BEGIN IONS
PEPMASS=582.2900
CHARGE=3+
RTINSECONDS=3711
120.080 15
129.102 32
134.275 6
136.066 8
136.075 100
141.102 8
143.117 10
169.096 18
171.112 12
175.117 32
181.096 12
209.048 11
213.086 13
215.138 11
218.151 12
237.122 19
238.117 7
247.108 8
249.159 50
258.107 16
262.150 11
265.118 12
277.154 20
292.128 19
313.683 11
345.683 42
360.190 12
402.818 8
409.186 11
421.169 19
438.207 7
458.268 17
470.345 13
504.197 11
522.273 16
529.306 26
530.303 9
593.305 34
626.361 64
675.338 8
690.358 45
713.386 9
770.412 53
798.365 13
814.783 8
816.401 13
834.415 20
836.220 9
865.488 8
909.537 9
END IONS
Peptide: YLTYQEIGSPAIM(ox)SR [99%]
Precursor error: -1.1 ppm; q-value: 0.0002; Order not fixed by the main ion series: Y1-L2, T3-E6, G8-S9
Assigned peaks: 136.075 Y immonium, 626.361 y6-64, 770.412 y8-64, 249.159 a2, 690.358 y6, 345.683 y6(2+), 593.305 y5, 175.117 y1, 529.306 y5-64, 834.415 y8, 277.154 b2, 292.128 YQ internal, 237.122 TY-28 internal, 421.169 YQE internal, 169.096 PA internal, 458.268 y4-64, 258.107 QE internal, 522.273 y4, 798.365 b6, 816.401 y8-18, 265.118 TY internal, 171.112 IG internal, 360.190 b3-18, 409.186 y3, 215.138 LT internal, 262.150 y2, 313.683 y6-64(2+), 143.117 IG-28 internal, 141.102 PA-28 internal, 247.108 TY-18 internal

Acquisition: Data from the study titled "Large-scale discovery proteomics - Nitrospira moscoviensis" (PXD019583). The biological material was derived from Nitrospira moscoviensis. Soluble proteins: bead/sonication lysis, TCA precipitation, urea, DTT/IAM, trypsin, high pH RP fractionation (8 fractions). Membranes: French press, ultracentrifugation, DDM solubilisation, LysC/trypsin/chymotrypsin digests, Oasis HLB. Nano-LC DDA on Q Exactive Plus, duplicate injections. Recorded for this sample: run type: fraction series; strain: M-1; genome: NZ_CP011801.1; material: cells; medium: NOB mineral salts medium with nitrite; setting: membrane bioreactor, steady state; extract: soluble protein fraction, high pH reversed-phase fractionated; fraction: high pH fraction 5. The protease used was trypsin.